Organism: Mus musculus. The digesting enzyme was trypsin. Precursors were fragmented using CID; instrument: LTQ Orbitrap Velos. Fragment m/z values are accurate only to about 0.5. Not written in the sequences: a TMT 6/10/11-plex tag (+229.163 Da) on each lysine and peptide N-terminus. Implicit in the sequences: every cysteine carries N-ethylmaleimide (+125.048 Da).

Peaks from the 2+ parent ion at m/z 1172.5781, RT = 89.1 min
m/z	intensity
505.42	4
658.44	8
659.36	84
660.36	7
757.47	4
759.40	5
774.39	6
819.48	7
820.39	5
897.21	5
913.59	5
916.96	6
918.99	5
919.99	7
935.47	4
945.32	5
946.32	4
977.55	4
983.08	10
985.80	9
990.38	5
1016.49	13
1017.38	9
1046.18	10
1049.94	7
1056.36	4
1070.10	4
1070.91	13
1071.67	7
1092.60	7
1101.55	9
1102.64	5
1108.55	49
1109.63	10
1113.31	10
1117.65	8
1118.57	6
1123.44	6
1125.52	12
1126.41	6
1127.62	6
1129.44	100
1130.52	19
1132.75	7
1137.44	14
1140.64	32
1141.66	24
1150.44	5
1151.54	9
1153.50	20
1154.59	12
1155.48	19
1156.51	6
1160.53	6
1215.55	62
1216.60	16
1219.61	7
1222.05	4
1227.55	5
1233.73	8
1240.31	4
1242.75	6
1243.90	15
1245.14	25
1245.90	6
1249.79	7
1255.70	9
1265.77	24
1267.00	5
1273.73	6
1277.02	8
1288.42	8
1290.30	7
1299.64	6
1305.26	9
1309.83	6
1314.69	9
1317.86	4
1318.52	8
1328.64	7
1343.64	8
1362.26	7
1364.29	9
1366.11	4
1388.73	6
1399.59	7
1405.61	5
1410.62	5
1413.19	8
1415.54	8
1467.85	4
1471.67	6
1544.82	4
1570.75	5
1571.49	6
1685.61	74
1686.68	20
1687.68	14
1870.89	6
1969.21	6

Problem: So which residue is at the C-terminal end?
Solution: Lysine [K].

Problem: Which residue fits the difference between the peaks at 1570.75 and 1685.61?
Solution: The observed gap, 114.86, agrees with the residue mass of aspartate (D), 115.03.

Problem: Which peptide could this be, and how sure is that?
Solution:
1. DCGEWAIPGGMVDPGEK (prob. 0.99)

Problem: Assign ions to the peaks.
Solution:
| m/z | ion |
|---|---|
| 659.36 | y4 |
| 660.36 | y4 iso1 |
| 759.40 | b4 |
| 774.39 | y5 |
| 945.32 | b5 |
| 1016.49 | b6 |
| 1017.38 | b6 iso1 |
| 1101.55 | a7 or y9-NH3 |
| 1129.44 | b7 |
| 1130.52 | b7 iso1 |
| 1215.55 | y10 |
| 1216.60 | y10 iso1 |
| 1328.64 | y11 |
| 1399.59 | y12 |
| 1471.67 | b11 |
| 1570.75 | b12 |
| 1685.61 | b13 |
| 1686.68 | b13 iso1 |

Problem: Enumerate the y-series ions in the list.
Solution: y4, y5, y10, y11 and y12.

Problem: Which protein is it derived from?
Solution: ADP-ribose pyrophosphatase, mitochondrial (Nudt9, Q8BVU5), residues 206 to 222.

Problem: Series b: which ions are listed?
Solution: b4, b5, b6, b7, b11, b12 and b13.

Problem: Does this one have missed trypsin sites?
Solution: Missed sites: 0.